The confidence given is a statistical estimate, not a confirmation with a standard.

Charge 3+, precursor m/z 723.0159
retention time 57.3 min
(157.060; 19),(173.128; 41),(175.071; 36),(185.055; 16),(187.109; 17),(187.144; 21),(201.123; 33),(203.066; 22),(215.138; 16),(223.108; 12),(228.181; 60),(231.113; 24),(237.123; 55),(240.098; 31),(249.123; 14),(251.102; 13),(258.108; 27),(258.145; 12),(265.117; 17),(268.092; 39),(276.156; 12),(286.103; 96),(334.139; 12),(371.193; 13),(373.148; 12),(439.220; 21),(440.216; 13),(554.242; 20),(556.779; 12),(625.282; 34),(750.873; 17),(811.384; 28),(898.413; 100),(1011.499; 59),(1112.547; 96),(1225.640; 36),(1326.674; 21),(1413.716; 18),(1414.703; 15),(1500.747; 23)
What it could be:
1. DSTYSLSSTLTLSK[Carboxymethyl]ADYEK: likely
Precursor neutral mass: 2166.026 Da
Fragment assignments:
mz,ion
173.128,internal SL-CO
175.071,a2
185.055,b2-H2O
187.144,internal TL-CO
201.123,internal SL
203.066,b2
215.138,internal TL
223.108,internal YS-CO
237.123,internal TY-CO
251.102,internal YS
258.145,y2-H2O
265.117,internal TY
276.156,y2
286.103,b3-H2O
439.220,y3
554.242,y4
556.779,y9^2
625.282,y5
750.873,y13^2
811.384,y6
898.413,y7
1011.499,y8
1112.547,y9
1225.640,y10
1326.674,y11
1413.716,y12
1500.747,y13

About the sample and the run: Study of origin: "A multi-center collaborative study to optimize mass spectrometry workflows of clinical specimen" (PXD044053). Sample species: Homo sapiens. Cleavage enzyme: trypsin. Fragmented by HCD.